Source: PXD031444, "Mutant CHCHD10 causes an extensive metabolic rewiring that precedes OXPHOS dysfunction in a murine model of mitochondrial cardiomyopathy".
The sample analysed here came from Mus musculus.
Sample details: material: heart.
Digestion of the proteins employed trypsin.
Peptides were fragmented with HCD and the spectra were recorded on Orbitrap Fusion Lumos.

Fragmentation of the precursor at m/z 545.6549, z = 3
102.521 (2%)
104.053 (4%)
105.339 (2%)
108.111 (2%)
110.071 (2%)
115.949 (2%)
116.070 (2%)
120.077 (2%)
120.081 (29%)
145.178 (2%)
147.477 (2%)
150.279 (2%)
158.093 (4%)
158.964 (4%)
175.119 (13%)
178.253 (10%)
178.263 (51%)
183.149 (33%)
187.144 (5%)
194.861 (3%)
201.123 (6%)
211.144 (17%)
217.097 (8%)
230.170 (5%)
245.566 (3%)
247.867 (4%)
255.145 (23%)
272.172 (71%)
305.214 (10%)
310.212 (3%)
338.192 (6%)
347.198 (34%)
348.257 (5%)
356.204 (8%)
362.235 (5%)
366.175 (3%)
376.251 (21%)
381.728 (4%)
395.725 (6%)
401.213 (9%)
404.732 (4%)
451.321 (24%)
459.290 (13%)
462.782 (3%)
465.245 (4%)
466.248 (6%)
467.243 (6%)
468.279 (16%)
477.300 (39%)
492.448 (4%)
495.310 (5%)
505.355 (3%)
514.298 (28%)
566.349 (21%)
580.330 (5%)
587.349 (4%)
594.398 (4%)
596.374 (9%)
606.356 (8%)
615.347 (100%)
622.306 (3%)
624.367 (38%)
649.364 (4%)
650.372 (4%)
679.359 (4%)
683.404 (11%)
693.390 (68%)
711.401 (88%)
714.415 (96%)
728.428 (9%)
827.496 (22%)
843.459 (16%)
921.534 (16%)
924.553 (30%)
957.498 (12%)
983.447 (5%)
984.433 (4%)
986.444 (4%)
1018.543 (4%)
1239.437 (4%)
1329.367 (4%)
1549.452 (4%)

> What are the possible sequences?
[TMTpro]-ATFSPIVTLEPR
Certainty: almost certain, 99%

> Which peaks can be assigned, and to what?
120.081 imm(F), 158.093 y(1)-NH3, 175.119 y(1), 183.149 internal PI-CO, 201.123 internal VT, 211.144 internal PI, 255.145 y(2)-NH3, 272.172 y(2), 305.214 intact tag, 310.212 internal PIV, 348.257 a(1), 376.251 b(1), 401.213 y(3), 459.290 b(2)-H2O, 462.782 y(8) 2+, 477.300 b(2), 514.298 y(4), 596.374 a(3), 606.356 b(3)-H2O, 615.347 y(5), 624.367 b(3), 683.404 a(4), 693.390 b(4)-H2O, 711.401 b(4), 714.415 y(6), 827.496 y(7), 921.534 b(6), 924.553 y(8)

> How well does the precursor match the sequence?
That is an error of +4.0 ppm, since the calculated m/z is 545.6527.

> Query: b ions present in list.
b1, b2, b3, b4 and b6.

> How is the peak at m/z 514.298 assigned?
m/z 514.298 is labelled y(4), which refers to the last 4 residues (LEPR), charge 1+.